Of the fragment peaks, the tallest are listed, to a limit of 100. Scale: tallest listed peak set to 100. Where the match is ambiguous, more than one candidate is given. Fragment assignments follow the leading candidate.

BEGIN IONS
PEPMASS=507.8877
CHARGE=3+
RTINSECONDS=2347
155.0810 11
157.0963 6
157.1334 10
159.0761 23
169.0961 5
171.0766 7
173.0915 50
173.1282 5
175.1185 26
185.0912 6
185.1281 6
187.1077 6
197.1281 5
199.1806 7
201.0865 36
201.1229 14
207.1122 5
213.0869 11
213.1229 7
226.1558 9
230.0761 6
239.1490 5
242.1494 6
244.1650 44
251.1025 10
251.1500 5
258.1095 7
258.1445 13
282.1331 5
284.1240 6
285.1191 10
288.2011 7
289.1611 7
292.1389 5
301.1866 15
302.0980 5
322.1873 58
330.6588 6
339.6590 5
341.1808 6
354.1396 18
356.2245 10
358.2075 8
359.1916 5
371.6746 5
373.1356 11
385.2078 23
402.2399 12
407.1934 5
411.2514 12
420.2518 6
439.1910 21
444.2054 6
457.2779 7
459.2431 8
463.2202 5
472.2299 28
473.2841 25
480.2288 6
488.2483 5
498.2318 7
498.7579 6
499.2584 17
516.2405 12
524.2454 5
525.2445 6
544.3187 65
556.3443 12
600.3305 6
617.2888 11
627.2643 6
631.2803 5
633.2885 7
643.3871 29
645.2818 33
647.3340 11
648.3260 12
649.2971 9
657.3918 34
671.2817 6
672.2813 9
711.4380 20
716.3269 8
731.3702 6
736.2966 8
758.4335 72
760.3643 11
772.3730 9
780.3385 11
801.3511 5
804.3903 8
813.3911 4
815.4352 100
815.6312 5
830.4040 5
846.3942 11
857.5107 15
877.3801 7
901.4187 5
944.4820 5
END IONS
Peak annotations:
y_2+: 244.17
y_3++: 187.11
y_5+: 649.30
y_6+: 780.34
y_7+: 877.38
y_7++: 439.19
b_4+: 516.24
b_5+: 645.28
b_6++: 371.67
y_2-H2O+: 226.16
y_5-H2O+: 631.28
y_6-CH4SO+: 716.33
y_7-CH4SO++: 407.19
b_4-H2O+: 498.23
b_5-H2O+: 627.26
a_4+: 488.25
a_5+: 617.29
Best candidate: ERTEEPMEM[+15.9949]EPK - 0.50; or ERTEEPM[+15.9949]EMEPK - 0.35
These differ only in where the modification sits.
Measured neutral mass: 1520.641 Da
Further peaks fit a co-eluting peptide: AEGDVAALNR (2+), giving y_1+ 175.12, b_2+ 201.09, b_3+ 258.11, y_2+ 289.16, b_4+ 373.14, y_4+ 473.28, y_5+ 544.32, y_6+ 643.39, y_8+ 815.44, y_9+ 944.48

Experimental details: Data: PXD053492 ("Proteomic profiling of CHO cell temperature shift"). Organism of origin: Cricetulus griseus. Conditions of this sample: strain: CHO-K1 (monoclonal antibody producing); material: cells; medium: SFM-II; treatment: temperature shift to 31 °C. Peptides were produced with trypsin as the protease. Peptides were fragmented with HCD and the spectra were recorded on Orbitrap Eclipse.